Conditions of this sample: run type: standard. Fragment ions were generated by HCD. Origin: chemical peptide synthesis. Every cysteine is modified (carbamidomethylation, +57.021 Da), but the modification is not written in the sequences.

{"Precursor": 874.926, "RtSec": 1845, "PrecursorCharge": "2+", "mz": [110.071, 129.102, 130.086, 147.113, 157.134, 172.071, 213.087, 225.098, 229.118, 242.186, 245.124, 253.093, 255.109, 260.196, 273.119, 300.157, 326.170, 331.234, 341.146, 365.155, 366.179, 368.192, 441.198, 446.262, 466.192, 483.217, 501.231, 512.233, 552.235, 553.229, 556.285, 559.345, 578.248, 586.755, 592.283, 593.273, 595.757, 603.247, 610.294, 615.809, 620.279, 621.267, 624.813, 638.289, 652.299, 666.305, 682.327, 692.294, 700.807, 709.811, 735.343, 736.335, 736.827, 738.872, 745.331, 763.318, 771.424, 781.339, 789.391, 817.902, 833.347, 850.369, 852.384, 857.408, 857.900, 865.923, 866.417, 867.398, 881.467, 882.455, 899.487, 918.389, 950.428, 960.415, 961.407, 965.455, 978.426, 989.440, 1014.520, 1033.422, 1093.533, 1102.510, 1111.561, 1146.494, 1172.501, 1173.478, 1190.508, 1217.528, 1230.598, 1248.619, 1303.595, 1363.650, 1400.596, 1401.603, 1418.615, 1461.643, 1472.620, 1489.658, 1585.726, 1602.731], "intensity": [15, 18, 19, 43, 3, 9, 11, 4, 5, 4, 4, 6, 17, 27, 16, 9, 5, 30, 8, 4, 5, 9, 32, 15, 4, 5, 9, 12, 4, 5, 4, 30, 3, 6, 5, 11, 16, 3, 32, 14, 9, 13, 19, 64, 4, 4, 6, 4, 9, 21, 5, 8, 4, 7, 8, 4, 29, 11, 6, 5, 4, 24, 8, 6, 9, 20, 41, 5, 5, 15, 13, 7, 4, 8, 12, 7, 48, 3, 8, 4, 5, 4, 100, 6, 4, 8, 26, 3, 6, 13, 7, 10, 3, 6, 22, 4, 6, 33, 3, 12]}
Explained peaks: immonium H 110.071, y_1-H2O 129.102, y_1-NH3 130.086, y_1 147.113, b_2 172.071, int(PD) 213.087, int(DH-CO) 225.098, int(LD) 229.118, y_2-H2O 242.186, a_3 245.124, int(DH) 253.093, b_3-H2O 255.109, y_2 260.196, b_3 273.119, int(LDA) 300.157, int(PDL) 326.170, y_3 331.234, int(PDQ) 341.146, int(LDH) 366.179, b_4-H2O 368.192, int(PDLD) 441.198, y_4 446.262, b_5-H2O 483.217, b_5 501.231, int(PDLDA) 512.233, y_10(2+) 556.285, y_5 559.345, b_11-H2O(2+) 586.755, b_11(2+) 595.757, a_6 610.294, y_11-H2O(2+) 615.809, b_6-H2O 620.279, b_6-NH3 621.267, y_11(2+) 624.813, b_6 638.289, b_12(2+) 652.299, int(PDQPDL) 666.305, y_12(2+) 682.327, b_13-H2O(2+) 700.807, b_13(2+) 709.811, b_7 735.343, y_13(2+) 738.872, b_14(2+) 745.331, y_7 771.424, y_14(2+) 789.391, y_15(2+) 817.902, b_8-NH3 833.347, b_8 850.369, precursor-H2O(2+) 865.923, precursor-NH3(2+) 866.417, y_8-H2O 881.467, y_8-NH3 882.455, y_8 899.487, a_9 950.428, b_9-H2O 960.415, b_9-NH3 961.407, b_9 978.426, y_10 1111.561, b_11-H2O 1172.501, b_11-NH3 1173.478, b_11 1190.508, y_11 1248.619, b_12 1303.595, y_12 1363.650, b_13-H2O 1400.596, b_13-NH3 1401.603, b_13 1418.615, b_14-NH3 1472.620, b_14 1489.658, b_15-NH3 1585.726, b_15 1602.731
Proposed peptide: NGTLDHPDQPDLDAIK
Posterior probability: 99%
Theoretical neutral mass: 1747.8377 Da; Share of listed intensity explained: 87%